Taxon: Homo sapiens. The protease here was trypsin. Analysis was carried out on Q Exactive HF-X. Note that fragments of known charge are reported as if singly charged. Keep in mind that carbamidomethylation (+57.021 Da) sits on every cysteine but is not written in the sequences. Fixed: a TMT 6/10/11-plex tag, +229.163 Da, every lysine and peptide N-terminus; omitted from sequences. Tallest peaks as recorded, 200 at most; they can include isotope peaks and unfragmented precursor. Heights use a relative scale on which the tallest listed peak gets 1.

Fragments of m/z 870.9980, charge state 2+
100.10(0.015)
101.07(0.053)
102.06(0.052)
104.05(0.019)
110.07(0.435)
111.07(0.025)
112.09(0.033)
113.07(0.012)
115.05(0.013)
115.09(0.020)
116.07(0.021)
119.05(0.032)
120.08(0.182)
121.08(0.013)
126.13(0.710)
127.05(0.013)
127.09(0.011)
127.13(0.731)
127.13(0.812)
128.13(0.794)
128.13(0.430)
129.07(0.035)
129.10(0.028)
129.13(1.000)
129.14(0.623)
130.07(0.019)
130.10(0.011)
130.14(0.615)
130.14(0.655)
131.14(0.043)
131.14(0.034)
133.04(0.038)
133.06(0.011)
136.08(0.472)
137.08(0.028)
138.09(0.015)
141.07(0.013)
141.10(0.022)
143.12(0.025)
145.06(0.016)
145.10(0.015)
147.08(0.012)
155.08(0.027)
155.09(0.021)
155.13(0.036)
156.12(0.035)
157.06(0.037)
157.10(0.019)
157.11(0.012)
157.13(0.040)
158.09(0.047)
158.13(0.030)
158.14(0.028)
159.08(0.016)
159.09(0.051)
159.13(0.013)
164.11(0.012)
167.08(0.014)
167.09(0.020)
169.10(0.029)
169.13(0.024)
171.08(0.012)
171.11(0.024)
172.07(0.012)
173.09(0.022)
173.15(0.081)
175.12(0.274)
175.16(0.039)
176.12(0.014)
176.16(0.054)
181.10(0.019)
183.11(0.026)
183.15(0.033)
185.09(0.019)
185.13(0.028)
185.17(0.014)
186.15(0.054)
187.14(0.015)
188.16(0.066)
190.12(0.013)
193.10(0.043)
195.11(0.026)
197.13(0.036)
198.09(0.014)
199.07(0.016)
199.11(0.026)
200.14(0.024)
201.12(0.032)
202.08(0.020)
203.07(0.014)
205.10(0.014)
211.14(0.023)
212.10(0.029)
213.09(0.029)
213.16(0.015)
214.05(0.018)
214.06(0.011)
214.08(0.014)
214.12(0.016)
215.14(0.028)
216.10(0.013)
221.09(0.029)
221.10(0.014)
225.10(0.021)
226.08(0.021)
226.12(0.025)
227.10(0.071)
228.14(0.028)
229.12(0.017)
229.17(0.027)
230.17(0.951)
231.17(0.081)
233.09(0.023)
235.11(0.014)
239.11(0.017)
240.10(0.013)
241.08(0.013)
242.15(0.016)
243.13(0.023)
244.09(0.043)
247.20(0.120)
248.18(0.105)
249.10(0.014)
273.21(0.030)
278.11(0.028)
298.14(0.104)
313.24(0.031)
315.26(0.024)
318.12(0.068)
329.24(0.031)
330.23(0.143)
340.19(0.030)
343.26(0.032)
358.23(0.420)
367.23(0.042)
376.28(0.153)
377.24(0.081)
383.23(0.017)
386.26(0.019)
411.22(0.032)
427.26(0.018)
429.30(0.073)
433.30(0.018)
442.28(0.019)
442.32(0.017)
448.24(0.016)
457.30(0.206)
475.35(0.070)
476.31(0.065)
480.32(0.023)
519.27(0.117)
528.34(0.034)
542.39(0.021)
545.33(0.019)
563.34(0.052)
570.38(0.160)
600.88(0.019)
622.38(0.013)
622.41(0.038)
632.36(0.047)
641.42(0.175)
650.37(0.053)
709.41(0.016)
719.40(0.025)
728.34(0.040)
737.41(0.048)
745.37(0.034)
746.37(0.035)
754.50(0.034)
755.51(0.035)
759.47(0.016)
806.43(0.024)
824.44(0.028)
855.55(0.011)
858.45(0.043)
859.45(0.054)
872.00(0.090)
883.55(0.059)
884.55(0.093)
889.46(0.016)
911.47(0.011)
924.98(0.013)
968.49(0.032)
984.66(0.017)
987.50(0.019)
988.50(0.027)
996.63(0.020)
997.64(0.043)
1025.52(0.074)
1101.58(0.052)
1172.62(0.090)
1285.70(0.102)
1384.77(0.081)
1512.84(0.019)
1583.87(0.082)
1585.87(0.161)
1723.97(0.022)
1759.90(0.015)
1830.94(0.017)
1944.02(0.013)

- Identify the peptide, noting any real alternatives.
  1. QVLALELPEALCR (confidence 99%)

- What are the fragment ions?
  immonium Q (101.07) | immonium E (102.06) | immonium R-NH3 (112.09) | tag reporter (126.13) | tag reporter (127.13) | tag reporter (127.13) | tag reporter (128.13) | tag reporter (128.13) | tag reporter (129.13) | tag reporter (129.14) | tag reporter (130.14) | tag reporter (130.14) | tag reporter (131.14) | tag reporter (131.14) | immonium C(cam) (133.04) | y1-H2O (157.11) | y1-NH3 (158.09) | y1 (175.12) | y1 iso1 (176.12) | whole tag (230.17) | whole tag iso1 (231.17) | internal PEA (298.14) | y2-NH3 (318.12) | a1 (330.23) | internal ELP (340.19) | b1 (358.23) | internal LPEA (411.22) | internal LALE (427.26) | a2 (429.30) | y3 (448.24) | b2 (457.30) | y4 (519.27) | a3 (542.39) | b3 (570.38) | b4 (641.42) | y6-NH3 (728.34) | y6 (745.37) | b5 (754.50) | a6 (855.55) | y7 (858.45) | b6 (883.55) | y8 (987.50) | b7 (996.63)

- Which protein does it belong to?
  Peptide deformylase, mitochondrial (PDF, Q9HBH1), residues 121 to 133.

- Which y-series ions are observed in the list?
  y1, y3, y4, y6, y7 and y8.

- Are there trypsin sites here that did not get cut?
  There are none.

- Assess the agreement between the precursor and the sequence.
  Calculation gives m/z 870.9976, hence an error of +0.4 ppm.